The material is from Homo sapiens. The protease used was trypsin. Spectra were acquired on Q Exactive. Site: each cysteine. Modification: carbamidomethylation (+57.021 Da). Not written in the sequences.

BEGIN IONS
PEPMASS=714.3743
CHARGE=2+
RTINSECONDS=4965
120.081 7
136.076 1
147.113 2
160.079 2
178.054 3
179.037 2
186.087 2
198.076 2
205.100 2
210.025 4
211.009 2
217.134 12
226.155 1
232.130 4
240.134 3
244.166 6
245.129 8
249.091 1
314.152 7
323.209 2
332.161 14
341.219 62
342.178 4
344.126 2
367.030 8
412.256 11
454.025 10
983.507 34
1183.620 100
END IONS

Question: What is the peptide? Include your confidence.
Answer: PFSIEDVEVAPPK (firm, 99%)

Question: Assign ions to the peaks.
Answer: 120.081 -> imm. F | 147.113 -> y1 | 217.134 -> a2 | 226.155 -> y2-H2O | 244.166 -> y2 | 245.129 -> b2 | 314.152 -> b3-H2O | 323.209 -> y3-H2O | 332.161 -> b3 | 341.219 -> y3 | 412.256 -> y4 | 983.507 -> y9 | 1183.620 -> y11

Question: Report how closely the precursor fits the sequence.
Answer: The m/z calculates to 714.3745, so the error is -0.2 ppm.

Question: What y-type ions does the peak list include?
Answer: y1, y2, y3, y4, y9 and y11.

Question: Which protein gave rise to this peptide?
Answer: All-trans-retinol dehydrogenase [NAD(+)] ADH1B (ADH1B, P00325), residues 21 to 33.